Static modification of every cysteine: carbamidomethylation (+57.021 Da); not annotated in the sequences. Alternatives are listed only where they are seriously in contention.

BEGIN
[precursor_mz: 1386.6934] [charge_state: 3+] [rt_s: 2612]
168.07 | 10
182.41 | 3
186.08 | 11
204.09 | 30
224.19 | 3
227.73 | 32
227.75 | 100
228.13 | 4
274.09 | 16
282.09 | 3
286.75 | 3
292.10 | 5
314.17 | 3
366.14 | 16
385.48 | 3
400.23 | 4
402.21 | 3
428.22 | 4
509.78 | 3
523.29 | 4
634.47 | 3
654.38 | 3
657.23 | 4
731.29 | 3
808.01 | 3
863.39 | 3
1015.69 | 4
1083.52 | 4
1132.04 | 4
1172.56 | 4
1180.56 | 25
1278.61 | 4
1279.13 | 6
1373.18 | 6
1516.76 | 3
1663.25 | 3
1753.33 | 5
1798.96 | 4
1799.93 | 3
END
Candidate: EALNIIGDISTSTVSTPVPPPVDDTWLQNTSSHSPTPQR, probability 60%
Measured neutral mass: 4157.058 Da
Peaks accounted for:
  314.17 b3
  400.23 y3
  428.22 b4
  523.29 b5-H2O
  654.38 b6
  1083.52 y19^2
  1132.04 y20^2
  1180.56 y21^2
  1278.61 y23^2
  1798.96 b18

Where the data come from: For digestion, trypsin was used. Acquired with HCD fragmentation.